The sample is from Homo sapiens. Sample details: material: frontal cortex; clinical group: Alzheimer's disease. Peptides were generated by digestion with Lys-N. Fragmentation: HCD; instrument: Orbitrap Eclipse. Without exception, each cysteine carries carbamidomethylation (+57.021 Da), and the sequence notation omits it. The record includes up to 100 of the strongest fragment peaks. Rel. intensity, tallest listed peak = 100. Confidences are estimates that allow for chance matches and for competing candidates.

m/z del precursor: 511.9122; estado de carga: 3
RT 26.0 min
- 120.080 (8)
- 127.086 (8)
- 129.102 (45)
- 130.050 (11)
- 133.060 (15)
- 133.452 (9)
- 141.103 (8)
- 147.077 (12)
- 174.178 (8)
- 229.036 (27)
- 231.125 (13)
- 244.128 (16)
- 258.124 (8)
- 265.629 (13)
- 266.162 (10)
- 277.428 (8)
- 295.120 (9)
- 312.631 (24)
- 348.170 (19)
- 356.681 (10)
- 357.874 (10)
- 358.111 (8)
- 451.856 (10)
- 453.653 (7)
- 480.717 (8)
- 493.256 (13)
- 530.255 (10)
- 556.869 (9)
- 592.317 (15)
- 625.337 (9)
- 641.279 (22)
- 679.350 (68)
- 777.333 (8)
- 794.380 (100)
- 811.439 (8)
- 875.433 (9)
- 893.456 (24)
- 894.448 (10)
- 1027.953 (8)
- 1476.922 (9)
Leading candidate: KHCSQVDSVRGFGG (99%)
PTMs: only the fixed ones; Precursor mass error: -0.4 ppm; Cleavages seen: 7 of 13; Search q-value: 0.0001; Source protein: Src substrate cortactin (CTTN, Q14247); Protein's organism: Homo sapiens
Ion assignments: {"y8": 794.380, "y7": 679.350, "b5-NH3++": 312.631, "y9": 893.456, "b5": 641.279, "y2": 133.060, "y6": 592.317, "y5": 493.256, "b2": 266.162, "y9-H2O": 875.433, "immonium F": 120.080}